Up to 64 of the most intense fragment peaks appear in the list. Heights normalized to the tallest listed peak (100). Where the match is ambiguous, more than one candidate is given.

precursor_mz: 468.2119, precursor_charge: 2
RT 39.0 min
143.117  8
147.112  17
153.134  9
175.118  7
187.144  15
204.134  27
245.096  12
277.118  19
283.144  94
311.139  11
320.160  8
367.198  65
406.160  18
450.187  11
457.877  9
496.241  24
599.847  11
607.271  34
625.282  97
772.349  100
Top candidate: YFEEYGK (confidence 99%)
Mods: none
Calculated monoisotopic mass: 934.4072 Da
Matched intensity: 85%
Bonds covered: 6 of 6
Source protein: Heterogeneous nuclear ribonucleoproteins A2/B1 (HNRNPA2B1, P22626)
Peptide ends: one end was not made by the enzyme
Order not fixed by the main ion series: none
Marked peaks: y1 147.112 | y2 204.134 | y3 367.198 | y4 496.241 | y5 625.282 | y6 772.349 | b2 311.139 | y5-H2O 607.271 | a2 283.144 | FE internal 277.118 | FEE internal 406.160

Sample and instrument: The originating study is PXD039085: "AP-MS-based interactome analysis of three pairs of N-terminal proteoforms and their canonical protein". The sample was sourced from Homo sapiens. Conditions of this sample: strain: HEK293T; material: cells (anti-FLAG pull-down from lysate); treatment: bait EIF4A1-FLAG canonical (full-length). The peptides result from digestion with trypsin. Instrument: Q Exactive HF, HCD.